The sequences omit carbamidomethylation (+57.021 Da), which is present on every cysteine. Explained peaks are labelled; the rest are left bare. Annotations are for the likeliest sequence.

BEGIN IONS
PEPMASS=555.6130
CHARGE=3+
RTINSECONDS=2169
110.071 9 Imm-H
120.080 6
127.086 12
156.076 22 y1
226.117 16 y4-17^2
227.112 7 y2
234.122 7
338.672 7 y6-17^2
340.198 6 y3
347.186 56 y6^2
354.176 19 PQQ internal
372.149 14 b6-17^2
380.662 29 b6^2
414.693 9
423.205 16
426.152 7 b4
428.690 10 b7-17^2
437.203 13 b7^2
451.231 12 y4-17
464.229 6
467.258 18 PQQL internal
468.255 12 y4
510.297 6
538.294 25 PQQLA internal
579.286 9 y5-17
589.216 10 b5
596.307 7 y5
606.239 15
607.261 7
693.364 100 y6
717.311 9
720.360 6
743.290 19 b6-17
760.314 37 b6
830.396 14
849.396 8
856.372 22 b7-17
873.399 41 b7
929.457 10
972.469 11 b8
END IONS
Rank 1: CGAHYK(+43.01)LVPQQLAH (prob. 90%)
Elemental formula: C73H113N23O20S | Monoisotopic mass: 1663.8253 Da | Matched intensity: 80% | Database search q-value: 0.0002 | Source protein: Cytochrome c oxidase subunit 5B, mitochondrial (COX5B, P10606)

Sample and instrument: In terms of species, the sample is from Homo sapiens. Experimental condition: material: colon biopsy tissue; clinical group: severe ulcerative colitis; treatment: none (no infliximab history). Proteins were subjected to digestion with trypsin. The instrument in this experiment was Orbitrap Exploris 480; ions were fragmented by HCD.